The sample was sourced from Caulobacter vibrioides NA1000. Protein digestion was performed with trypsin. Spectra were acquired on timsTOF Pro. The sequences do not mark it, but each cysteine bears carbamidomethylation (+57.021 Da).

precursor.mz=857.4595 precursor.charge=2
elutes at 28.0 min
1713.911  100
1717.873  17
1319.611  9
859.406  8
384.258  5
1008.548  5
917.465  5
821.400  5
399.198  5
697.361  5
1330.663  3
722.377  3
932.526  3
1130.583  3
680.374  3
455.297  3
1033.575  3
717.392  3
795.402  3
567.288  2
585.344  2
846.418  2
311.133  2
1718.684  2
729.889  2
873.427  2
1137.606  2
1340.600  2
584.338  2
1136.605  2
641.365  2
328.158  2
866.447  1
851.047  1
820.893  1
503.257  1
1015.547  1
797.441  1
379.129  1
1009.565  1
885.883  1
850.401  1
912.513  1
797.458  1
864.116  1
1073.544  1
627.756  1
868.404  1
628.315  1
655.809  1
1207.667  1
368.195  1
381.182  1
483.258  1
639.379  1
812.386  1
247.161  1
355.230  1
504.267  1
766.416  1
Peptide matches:
#1 GKVVAEGGVAELTAGEAR, probability 0.90
Molecular formula: C72H124N22O26
Mass error: -0.7 ppm
Matched intensity: 54%
Bonds covered: 8 of 17
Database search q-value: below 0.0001
From protein: ABC-type multidrug transport system, ATPase component (CCNA_01335, A0A0H3C936)
Neutral mass: 1712.904 Da
Order taken from the database: G1-V4, G8-V9, L12-T13, A14-R18
Fragment matches: 503.26 (y5) | 717.39 (y7) | 846.42 (y8) | 917.47 (y9) | 1073.54 (y11) | 1130.58 (y12) | 1330.66 (y14) | 384.26 (b4) | 455.30 (b5) | 584.34 (b6) | 641.37 (b7) | 797.46 (b9) | 680.37 (b8-H2O) | 1713.91 (precursor)